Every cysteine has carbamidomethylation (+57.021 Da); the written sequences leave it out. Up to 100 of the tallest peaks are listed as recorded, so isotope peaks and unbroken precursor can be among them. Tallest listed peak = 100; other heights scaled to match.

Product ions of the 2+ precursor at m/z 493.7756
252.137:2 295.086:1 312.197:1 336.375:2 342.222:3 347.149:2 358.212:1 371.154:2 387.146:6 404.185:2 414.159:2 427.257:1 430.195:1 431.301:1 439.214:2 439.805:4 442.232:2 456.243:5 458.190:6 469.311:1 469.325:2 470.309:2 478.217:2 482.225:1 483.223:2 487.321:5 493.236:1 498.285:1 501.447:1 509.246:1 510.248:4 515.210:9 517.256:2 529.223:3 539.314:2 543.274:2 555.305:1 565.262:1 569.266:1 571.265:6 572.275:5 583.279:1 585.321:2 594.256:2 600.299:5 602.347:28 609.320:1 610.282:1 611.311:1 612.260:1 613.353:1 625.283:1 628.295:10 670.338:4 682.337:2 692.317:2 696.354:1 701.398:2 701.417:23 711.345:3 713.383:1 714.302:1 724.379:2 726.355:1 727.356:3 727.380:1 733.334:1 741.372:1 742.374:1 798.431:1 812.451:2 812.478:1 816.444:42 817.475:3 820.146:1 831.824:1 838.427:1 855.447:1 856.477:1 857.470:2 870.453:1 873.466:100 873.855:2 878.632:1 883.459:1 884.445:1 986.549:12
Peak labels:
ion	m/z
y4+	487.32
y5+	602.35
y6+	701.42
y7+	816.44
y8+	873.47
b6+	628.30
b7+	741.37
y4-H2O+	469.31
y5-NH3+	585.32
y7-H2O+	798.43
y8-H2O+	855.45
b5-H2O+	482.23
b6-H2O+	610.28
a6+	600.30
a7+	713.38
p+	986.55
int VDQL	456.24
int DVDQ	458.19
Sequence: LGDVDQLVK
Probability correct: 0.99
Modified residues: none; Precursor error: -7.9 ppm; Share of listed intensity explained: 66%; From protein: Lipoprotein lipase (Lpl, P11152); Taxon: Mus musculus; Neutral mass: 985.537 Da; Peptide ends: one end was not made by the enzyme; Stretches of unproven order: V8-K9

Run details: The analysed material came from Mus musculus. Experimental condition: health: AL amyloidosis; material: heart; extract: purified amyloid fibrils. The enzyme used for digestion was trypsin. Mass spectrometer used: timsTOF Pro 2.